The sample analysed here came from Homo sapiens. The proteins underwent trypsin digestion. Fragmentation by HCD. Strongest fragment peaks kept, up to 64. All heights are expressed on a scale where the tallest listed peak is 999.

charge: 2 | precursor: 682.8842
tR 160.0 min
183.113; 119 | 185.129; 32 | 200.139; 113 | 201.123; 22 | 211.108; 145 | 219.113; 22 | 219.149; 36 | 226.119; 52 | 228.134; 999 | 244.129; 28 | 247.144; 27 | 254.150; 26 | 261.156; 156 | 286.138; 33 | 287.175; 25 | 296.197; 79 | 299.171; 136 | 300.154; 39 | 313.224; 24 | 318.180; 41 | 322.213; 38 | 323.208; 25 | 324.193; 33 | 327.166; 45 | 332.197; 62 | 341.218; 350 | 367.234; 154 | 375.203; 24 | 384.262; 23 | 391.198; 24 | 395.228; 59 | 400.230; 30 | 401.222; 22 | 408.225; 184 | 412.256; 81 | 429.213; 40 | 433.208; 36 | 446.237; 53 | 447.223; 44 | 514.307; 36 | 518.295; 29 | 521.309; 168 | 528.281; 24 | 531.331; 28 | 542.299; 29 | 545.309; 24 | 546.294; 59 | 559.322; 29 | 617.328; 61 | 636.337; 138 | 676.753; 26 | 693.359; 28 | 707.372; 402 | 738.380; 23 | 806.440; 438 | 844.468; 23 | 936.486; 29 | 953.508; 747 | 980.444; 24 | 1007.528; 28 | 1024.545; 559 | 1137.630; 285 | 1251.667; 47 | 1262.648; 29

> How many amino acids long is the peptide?
Its length is 12 residues.

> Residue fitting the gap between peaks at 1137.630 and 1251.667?
The gap amounts to 114.037; the matching residue is asparagine (N) at residue mass 114.043.

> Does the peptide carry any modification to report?
Yes, it has deamidation on N8.

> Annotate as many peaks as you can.
261.156  y2
408.225  y3
521.309  y4
636.337  y5
707.372  y6
806.440  y7
953.508  y8
1024.545  y9
1137.630  y10
1251.667  y11
228.134  b2
341.218  b3
412.256  b4
559.322  b5
244.129  y2-NH3
391.198  y3-NH3
936.486  y8-NH3
1007.528  y9-NH3
211.108  b2-NH3
323.208  b3-H2O
324.193  b3-NH3
395.228  b4-NH3
542.299  b5-NH3
200.139  a2
313.224  a3
384.262  a4
531.331  a5
185.129  LA internal
219.113  AF internal
219.149  FV-CO internal
247.144  FV internal
286.138  VAN(+0.98) internal
299.171  NLA internal
300.154  AN(+0.98)L internal
318.180  AFV internal
332.197  LAF internal
375.203  LFN internal
433.208  FVAN(+0.98) internal
446.237  NLAF internal
447.223  AN(+0.98)LF internal

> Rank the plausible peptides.
LNLAFVAN(+0.98)LFNK
Assignment confidence: almost certain, 99%
Could also be: none found

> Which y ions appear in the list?
y2, y3, y4, y5, y6, y7, y8, y9, y10 and y11.

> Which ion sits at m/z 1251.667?
The ion at m/z 1251.667 is y11, corresponding to the last 11 residues (NLAFVANLFNK), charge 1+.

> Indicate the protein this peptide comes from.
Plastin-3 (PLS3, P13797), residues 365 to 376.